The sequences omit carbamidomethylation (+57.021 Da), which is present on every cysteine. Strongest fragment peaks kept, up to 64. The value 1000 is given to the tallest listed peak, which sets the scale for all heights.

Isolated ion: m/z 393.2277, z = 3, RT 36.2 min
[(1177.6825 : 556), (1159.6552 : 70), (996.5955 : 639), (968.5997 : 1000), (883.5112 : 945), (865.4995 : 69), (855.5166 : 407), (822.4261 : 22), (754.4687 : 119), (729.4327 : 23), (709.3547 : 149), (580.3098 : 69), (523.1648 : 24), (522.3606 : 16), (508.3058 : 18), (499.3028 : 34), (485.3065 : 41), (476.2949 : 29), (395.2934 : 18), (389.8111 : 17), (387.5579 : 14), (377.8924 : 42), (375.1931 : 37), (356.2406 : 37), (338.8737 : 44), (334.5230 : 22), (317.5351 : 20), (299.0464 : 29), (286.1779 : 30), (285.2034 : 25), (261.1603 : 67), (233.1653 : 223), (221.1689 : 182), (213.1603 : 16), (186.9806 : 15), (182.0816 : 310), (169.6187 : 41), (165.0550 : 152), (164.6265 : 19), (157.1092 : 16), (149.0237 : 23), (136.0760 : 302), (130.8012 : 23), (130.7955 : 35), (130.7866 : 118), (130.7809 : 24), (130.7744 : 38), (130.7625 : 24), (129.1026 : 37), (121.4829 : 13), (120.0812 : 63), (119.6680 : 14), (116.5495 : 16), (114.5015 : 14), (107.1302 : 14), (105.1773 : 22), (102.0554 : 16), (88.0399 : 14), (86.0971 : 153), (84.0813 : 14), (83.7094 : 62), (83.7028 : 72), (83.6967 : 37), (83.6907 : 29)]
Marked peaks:
y1 +Y	182.0816
y4 +REL	580.3098
y5 +E	709.3547
b2 +RK	285.2034
b3 +A	356.2406
b6 +LER	754.4687
b7 +E	883.5112
b8 +L	996.5955
b3-H2O++	169.6187
b7-H2O	865.4995
a7	855.5166
a8	968.5997
Imm-K-NH3	84.0813
Imm-L/I	86.0971
Imm-E	102.0554
Imm-Y	136.0760
Best match: RKALERELY, probability 0.99
Modifications: none; Formula: C52H88N16O15; Monoisotopic mass: 1176.6615 Da; Error: -0.2 ppm; Share of listed intensity explained: 63%; Bond coverage: 7 of 8; Source protein: DNA-directed RNA polymerase II subunit RPB1 (POLR2A, P24928); Organism: Homo sapiens

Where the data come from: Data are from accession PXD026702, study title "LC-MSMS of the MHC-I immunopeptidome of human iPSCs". Sample organism: Homo sapiens. Peptides analyzed as is, no protease digest. Spectra were acquired on Q Exactive HF.